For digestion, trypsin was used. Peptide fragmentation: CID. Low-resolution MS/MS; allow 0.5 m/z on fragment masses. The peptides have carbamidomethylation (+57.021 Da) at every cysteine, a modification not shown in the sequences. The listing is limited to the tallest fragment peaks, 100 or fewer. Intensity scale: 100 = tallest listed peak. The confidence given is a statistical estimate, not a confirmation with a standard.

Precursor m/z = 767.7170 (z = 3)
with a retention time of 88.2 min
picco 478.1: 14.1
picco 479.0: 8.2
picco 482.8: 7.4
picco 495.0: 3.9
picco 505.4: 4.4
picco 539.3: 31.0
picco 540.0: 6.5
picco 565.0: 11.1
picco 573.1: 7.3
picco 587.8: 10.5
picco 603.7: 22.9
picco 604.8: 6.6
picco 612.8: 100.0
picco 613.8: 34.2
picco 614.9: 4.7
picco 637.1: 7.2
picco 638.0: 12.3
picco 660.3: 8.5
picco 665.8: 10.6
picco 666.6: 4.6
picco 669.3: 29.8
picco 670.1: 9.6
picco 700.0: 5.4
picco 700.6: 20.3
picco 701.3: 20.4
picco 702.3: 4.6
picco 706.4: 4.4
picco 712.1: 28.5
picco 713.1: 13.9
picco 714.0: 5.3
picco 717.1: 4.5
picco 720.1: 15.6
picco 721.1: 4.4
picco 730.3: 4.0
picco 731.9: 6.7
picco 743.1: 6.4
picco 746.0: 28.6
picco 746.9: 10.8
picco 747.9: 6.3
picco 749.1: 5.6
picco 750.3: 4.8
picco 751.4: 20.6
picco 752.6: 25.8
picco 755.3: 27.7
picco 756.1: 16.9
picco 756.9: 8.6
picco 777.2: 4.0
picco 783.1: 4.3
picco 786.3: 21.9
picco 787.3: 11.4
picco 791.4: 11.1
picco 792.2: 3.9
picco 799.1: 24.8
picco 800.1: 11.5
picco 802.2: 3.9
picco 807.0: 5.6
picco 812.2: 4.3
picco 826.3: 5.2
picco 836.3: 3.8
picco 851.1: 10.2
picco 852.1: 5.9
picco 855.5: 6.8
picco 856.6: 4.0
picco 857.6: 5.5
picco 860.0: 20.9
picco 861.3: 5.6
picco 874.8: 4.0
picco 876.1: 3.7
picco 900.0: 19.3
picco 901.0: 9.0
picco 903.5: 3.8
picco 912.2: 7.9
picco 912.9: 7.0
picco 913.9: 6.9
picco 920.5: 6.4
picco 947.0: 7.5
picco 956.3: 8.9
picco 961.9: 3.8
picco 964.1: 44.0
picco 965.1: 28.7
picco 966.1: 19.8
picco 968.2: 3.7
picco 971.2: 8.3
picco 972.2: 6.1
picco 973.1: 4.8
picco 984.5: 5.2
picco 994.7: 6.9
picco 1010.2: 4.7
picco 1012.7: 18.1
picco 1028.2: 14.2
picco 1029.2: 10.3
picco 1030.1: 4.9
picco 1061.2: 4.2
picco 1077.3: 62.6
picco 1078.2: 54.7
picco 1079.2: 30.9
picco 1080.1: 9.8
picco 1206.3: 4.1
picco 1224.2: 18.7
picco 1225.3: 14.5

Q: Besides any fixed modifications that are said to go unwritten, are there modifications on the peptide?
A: None to report.

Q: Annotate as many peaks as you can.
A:
478.1: y4
565.0: y5
712.1: y6
799.1: y7
900.0: y8
971.2: y9
1028.2: y10
1224.2: y12
612.8: y12 2+
669.3: y13 2+
791.4: y15 2+
573.1: b5
720.1: b6
851.1: b7
964.1: b8
1077.3: b9
539.3: b9 2+
587.8: b10 2+
665.8: b12 2+
701.3: b13 2+
786.3: b15-H2O 2+
713.1: y6 isotope
721.1: b6 isotope
800.1: y7 isotope
852.1: b7 isotope
901.0: y8 isotope
965.1: b8 isotope
972.2: y9 isotope
1029.2: y10 isotope
1225.3: y12 isotope

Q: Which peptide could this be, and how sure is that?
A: LAMQEFMILPVGATSFSEAMK (prob. 99%)

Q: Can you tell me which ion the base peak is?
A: The ion at m/z 612.8 is y12 2+, corresponding to the last 12 residues (PVGATSFSEAMK), charge 2+.

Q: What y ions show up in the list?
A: y4, y5, y6, y7, y8, y9, y10, y12, y13 and y15.

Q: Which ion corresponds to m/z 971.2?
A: For m/z 971.2, the assignment is y9: the last 9 residues (ATSFSEAMK), charge 1+.